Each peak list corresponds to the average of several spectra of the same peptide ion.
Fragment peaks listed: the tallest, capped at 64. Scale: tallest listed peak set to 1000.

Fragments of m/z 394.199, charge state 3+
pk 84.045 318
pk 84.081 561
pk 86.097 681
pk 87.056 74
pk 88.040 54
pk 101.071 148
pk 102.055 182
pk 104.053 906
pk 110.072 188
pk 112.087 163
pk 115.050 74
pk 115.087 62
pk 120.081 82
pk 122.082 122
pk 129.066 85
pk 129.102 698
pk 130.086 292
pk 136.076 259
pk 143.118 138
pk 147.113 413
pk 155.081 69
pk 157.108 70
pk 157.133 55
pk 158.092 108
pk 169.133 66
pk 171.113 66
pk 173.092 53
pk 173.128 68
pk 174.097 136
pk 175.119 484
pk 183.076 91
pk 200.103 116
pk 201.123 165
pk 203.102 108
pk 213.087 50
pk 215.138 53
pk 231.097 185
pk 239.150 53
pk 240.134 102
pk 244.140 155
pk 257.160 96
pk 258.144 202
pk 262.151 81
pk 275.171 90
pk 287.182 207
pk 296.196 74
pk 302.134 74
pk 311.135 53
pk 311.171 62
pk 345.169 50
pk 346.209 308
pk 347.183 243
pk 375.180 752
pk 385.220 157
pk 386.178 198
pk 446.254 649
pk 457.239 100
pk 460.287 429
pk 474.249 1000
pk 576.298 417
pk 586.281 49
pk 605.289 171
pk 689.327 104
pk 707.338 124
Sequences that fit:
* RSMVMTEAQK | 99%
Mods: none
Elemental formula: C47H85N15O16S2
Theoretical neutral mass: 1179.5740 Da
Bond coverage: 7 of 9
Protein's organism: Escherichia coli
Peak annotations: 147.11 -> y1, 275.17 -> y2, 346.21 -> y3, 576.30 -> y5, 707.34 -> y6, 244.14 -> b2, 375.18 -> b3, 474.25 -> b4, 605.29 -> b5, 129.10 -> y1-H2O, 130.09 -> y1-NH3, 257.16 -> y2-H2O, 258.14 -> y2-NH3, 457.24 -> y4-H2O, 347.18 -> a3, 446.25 -> a4, 302.13 -> int. TEA, 84.05 -> E-H2O immonium, 84.08 -> K-NH3 immonium, 101.07 -> Q immonium, 102.06 -> E immonium, 104.05 -> M immonium, 112.09 -> R-NH3 immonium

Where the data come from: The sample is from Escherichia coli. How were the ions fragmented? By HCD.